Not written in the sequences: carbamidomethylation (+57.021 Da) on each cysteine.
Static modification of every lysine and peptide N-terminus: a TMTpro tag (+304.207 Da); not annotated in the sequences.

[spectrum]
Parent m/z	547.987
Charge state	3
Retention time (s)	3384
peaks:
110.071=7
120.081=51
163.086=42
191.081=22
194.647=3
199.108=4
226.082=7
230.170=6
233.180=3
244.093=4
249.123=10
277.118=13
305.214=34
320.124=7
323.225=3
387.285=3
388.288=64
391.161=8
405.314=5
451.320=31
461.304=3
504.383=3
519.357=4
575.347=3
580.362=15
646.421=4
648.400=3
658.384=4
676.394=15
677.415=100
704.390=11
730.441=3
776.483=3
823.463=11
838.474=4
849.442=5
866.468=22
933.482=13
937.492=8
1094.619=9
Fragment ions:
451.320 y1 +K
580.362 y2 +E
677.415 y3 +P
776.483 y4 +V
866.468 b7
838.474 a7
120.081 immonium F
305.214 cleaved tag
Top hit: FGTGGAAVPEK, very likely
Modified residues: only the fixed ones; Formula: C62[13C]14H122N14[15N]4O21; Calculated monoisotopic mass: 1640.9383 Da; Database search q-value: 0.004; Protein: Elongin-A (Eloa, Q63187); Location: 682-692; Neutral mass: 1640.939 Da; Order not shown by the fragments: F1-A7

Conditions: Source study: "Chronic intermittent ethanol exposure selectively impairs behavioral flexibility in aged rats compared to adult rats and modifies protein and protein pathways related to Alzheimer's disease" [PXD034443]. Species of origin: Rattus norvegicus. Experimental condition: material: hippocampus; time: aged (70 weeks old at start); tmt mix: ethanol gavage and water gavage rats; fraction: 23. The sample was digested using trypsin. The peptides were measured on Q Exactive HF.